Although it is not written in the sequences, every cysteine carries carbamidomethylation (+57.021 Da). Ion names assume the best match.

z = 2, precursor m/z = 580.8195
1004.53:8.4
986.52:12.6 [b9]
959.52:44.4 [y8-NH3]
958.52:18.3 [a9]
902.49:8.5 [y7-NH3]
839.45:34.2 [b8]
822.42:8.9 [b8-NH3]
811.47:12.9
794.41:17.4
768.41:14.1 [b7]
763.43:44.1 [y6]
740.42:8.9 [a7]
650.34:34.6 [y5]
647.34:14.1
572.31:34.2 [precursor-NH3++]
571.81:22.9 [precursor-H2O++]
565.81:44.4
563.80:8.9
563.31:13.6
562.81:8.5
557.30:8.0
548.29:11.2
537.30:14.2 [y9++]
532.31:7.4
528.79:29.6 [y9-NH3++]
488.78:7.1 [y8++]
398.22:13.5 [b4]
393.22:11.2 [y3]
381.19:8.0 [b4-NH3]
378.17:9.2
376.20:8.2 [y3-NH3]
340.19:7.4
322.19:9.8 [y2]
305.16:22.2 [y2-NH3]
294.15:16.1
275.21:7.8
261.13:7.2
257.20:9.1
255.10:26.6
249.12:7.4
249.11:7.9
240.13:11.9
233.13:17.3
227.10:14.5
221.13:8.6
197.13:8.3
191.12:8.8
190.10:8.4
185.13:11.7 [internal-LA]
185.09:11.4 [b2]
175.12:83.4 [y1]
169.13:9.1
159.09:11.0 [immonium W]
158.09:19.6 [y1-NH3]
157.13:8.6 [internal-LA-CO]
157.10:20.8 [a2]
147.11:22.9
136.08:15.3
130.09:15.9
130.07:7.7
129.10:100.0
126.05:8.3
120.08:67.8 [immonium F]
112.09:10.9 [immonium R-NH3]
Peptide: SPGRLAWAFR (prob. 99%)
PTMs: none | Molecular formula: C54H81N17O12 | Precursor neutral mass: 1159.624 Da

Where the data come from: Conditions of this sample: run type: standard. For these spectra the fragmentation method was HCD. Origin: chemical peptide synthesis.